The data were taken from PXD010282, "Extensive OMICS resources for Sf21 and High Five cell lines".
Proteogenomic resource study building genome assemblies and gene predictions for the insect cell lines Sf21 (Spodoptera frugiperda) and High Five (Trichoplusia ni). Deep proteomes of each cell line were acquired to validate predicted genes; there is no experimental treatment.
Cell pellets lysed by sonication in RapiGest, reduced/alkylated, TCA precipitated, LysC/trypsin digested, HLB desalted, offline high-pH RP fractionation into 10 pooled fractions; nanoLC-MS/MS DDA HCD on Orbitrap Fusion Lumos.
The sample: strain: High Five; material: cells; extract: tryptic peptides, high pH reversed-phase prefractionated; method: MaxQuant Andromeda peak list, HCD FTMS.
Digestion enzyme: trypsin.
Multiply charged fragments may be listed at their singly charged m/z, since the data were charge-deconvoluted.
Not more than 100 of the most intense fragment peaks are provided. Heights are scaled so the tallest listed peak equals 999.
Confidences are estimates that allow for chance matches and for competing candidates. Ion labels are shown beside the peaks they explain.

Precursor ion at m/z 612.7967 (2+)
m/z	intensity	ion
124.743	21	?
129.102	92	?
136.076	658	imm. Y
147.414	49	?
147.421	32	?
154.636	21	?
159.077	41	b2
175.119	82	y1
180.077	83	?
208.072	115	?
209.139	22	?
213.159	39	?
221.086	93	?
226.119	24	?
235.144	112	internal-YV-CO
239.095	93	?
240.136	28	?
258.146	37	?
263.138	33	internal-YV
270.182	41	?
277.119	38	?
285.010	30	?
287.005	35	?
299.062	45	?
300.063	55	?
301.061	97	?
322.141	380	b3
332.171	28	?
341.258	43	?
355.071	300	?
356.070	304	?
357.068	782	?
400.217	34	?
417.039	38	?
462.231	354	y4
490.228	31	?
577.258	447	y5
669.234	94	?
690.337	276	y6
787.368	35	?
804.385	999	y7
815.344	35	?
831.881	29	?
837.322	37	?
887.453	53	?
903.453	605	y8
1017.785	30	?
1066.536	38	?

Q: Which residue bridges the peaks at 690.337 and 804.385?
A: Subtraction gives 114.048, which matches the residue mass of asparagine (N) (114.043).

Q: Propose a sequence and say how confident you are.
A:
  TGYVNIDGTER	99%

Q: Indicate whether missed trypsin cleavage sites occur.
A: Zero.